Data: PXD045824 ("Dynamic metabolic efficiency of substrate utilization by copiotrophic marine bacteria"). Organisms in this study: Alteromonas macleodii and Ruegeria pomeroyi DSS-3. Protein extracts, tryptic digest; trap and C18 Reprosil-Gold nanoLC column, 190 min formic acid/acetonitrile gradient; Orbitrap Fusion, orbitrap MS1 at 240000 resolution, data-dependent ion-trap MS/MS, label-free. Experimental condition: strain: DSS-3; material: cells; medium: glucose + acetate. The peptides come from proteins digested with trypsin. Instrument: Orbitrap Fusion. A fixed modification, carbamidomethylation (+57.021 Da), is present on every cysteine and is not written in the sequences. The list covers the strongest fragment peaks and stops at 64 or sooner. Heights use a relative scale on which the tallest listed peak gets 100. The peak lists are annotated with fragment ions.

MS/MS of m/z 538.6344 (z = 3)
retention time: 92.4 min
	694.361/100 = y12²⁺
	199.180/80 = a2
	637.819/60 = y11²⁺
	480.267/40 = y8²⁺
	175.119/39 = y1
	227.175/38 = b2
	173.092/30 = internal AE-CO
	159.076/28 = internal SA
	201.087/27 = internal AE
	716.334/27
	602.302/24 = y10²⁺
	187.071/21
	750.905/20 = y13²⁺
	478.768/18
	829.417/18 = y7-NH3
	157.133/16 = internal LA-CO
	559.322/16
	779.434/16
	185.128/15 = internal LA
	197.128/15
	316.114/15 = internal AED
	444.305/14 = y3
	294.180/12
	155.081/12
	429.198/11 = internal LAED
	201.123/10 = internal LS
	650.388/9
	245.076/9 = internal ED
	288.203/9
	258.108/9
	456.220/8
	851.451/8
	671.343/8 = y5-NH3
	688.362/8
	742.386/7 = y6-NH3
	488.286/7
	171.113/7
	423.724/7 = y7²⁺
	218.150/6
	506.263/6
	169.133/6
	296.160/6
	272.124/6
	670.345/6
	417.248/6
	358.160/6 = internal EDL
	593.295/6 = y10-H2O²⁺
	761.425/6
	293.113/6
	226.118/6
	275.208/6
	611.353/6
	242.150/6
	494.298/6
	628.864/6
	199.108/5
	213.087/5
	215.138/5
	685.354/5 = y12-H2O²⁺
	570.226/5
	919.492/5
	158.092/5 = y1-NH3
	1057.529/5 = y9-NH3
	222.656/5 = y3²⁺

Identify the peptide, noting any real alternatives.
LLLAEDLSAEDLRR
Confidence: almost certain

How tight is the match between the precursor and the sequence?
Error in ppm: +1.8 (calculated m/z 538.6334).

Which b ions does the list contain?
b2.

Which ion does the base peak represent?
The ion observed at m/z 694.361 is y12²⁺. It represents the last 12 residues (LAEDLSAEDLRR), charge 2+.